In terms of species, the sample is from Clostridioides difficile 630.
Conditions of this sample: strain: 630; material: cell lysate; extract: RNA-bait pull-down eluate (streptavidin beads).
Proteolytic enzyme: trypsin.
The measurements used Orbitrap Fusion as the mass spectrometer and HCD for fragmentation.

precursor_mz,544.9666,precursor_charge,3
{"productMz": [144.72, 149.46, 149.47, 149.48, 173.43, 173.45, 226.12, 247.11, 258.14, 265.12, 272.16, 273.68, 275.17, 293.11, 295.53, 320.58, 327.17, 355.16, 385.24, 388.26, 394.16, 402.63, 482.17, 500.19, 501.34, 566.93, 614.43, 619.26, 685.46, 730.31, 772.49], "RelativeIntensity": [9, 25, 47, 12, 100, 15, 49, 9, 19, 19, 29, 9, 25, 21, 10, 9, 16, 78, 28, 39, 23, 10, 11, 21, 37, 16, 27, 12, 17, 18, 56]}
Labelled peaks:
258.14  y2-17
265.12  a2
272.16  int. ISA
275.17  y2
293.11  b2
327.17  int. TPQ
355.16  int. PQE
385.24  int. ISAI
388.26  y3
394.16  b3
501.34  y4
614.43  y5
685.46  y6
730.31  b6-18
772.49  y7
Rank 1: [Acetyl]-SYTPQEISAIILQK
Certainty: probable
Mods: acetylation on the N-terminus | Elemental formula: C74H121N17O24 | Calculated mass: 1631.8770 Da | Precursor mass error: +0.6 ppm | Intensity explained: 55% | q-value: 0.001 | Organism: Clostridioides difficile | Neutral mass: 1631.878 Da | Residues whose order the peaks leave open: S1-Y2, P4-I7, Q13-K14